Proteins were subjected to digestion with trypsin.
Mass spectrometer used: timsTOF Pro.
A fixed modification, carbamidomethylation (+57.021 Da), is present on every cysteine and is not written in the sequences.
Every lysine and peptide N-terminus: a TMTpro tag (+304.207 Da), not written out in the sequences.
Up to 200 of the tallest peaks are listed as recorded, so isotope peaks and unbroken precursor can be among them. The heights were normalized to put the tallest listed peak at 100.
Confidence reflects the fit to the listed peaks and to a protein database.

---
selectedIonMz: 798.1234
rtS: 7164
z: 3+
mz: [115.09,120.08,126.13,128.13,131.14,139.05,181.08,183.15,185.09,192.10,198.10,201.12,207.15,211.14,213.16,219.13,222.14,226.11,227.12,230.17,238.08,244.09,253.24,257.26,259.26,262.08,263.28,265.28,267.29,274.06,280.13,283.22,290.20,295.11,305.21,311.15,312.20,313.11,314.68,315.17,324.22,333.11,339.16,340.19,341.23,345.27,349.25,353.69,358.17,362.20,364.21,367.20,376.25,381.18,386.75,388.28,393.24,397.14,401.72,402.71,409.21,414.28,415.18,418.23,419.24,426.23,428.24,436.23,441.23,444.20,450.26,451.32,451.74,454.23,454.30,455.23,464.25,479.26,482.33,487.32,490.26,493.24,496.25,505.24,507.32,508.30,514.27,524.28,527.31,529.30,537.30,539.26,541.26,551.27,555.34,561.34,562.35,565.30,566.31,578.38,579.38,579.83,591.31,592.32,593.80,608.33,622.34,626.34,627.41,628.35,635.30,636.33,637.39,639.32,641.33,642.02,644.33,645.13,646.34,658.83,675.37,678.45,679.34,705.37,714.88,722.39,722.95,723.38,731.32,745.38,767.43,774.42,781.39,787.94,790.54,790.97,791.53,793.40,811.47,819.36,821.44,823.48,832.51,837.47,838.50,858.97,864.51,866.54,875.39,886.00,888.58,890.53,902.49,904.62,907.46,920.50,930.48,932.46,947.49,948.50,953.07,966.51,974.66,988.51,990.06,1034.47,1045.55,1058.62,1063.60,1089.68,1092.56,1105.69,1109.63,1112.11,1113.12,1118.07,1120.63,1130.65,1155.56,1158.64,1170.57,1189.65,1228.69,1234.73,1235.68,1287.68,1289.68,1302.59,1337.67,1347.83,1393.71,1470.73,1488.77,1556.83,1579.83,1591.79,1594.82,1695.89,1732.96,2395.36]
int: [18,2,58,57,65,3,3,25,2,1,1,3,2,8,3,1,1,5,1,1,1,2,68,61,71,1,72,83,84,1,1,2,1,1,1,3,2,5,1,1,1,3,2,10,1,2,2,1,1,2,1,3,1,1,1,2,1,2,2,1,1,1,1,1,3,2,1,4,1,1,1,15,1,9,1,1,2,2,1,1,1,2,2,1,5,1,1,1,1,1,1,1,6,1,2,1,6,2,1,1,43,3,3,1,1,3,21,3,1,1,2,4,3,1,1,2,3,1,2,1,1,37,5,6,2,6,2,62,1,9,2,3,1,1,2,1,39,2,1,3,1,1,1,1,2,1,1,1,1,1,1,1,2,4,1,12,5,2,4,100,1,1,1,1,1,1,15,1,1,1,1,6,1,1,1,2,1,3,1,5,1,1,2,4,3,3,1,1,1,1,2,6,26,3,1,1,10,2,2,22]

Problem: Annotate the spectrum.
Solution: 948.50 [b6], 131.14 [reporter ion], 723.38 [b4], 126.13 [reporter ion], 128.13 [reporter ion], 579.38 [y2], 791.53 [y4], 678.45 [y3], 1488.77 [b11], 622.34 [b3], 1045.55 [b7], 451.32 [y1], 920.50 [a6], 340.19 [internal PLE], 454.23 [internal PLEN], 541.26 [internal PLENS], 562.35 [y2-17], 1105.69 [y7], 705.37 [b4-18], 1470.73 [b11-18], 930.48 [b6-18], 507.32 [b2], 1158.64 [b8], 679.34 [internal PQPLEN], 1234.73 [y8], 904.62 [y5], 1287.68 [b9], 722.95 [y10^2], 487.32 [y6-18^2], 454.30 [internal LLVQ], 886.00 [y13^2], 455.23 [internal PLEN+i], 1347.83 [y9], 315.17 [internal NSL], 305.21 [whole tag], 415.18 [internal TDTP]

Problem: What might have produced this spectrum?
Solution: TTDTPQPLENSLLVQK
Est. probability: 99%